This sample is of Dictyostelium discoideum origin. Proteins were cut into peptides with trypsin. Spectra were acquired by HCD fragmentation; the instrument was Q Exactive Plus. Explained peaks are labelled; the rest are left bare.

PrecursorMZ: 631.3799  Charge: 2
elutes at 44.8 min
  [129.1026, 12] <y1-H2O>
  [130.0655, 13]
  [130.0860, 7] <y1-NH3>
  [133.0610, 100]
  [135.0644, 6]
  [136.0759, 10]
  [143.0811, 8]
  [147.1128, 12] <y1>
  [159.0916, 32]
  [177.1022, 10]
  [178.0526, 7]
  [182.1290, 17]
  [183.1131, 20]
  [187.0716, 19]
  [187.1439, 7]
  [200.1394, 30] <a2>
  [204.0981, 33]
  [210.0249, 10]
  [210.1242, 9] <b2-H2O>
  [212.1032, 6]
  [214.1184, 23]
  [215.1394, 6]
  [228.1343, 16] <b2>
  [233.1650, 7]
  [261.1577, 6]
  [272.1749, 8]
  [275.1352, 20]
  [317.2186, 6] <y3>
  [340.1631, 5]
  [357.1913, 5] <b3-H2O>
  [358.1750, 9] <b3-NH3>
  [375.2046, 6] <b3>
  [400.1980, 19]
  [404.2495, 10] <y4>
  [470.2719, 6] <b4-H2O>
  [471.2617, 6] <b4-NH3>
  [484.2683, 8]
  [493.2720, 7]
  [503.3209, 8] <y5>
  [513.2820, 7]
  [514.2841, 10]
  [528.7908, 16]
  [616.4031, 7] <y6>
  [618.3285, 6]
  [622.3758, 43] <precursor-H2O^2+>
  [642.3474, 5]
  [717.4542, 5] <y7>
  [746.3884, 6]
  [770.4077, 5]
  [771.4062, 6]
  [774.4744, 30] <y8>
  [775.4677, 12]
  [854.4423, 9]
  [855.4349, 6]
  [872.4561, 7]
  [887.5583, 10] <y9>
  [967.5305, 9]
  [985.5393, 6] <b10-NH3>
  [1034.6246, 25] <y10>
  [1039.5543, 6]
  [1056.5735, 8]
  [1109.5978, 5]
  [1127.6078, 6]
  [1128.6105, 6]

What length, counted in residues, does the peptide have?
The peptide has 12 residues.

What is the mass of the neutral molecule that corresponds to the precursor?
In daltons, 1260.745, from (m/z − 1.00728) × 2.

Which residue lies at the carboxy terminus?
Lysine, i.e. K.

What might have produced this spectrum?
QVFLGTIVSGLK
Confidence in the match: near certain